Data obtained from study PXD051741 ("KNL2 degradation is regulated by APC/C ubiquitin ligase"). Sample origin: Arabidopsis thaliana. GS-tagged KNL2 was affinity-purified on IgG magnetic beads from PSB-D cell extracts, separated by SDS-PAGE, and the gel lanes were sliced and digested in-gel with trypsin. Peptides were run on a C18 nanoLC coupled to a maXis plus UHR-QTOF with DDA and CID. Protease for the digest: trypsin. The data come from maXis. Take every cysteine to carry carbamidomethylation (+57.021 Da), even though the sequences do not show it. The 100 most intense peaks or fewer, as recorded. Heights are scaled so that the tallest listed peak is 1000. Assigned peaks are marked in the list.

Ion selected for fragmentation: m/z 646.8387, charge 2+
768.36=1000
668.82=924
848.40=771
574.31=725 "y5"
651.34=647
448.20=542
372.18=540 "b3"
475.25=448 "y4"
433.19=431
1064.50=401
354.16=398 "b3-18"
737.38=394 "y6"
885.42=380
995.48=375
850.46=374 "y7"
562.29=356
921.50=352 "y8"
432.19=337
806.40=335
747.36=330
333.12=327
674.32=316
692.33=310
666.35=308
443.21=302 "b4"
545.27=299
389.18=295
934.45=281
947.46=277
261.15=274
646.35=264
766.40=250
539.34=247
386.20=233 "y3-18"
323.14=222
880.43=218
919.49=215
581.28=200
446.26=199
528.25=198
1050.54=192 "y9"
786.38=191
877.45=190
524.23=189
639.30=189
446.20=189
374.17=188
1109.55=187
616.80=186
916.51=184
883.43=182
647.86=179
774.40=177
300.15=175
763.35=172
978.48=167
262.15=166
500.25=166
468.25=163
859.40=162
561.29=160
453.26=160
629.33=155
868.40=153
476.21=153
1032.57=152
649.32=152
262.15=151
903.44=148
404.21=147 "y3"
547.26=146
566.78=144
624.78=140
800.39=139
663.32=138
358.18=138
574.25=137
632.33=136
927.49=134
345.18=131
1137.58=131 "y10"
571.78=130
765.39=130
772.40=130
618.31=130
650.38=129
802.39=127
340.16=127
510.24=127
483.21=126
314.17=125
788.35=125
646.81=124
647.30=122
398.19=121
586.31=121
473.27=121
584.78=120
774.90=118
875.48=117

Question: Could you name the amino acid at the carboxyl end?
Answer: Lysine, symbol K.

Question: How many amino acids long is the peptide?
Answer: 11 residues in total.

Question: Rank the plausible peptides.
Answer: (ac)-LSEALYVAEQK
Est. probability: 0.90

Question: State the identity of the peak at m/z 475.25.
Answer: Identity of m/z 475.25: y4 - the last 4 residues (AEQK), charge 1+.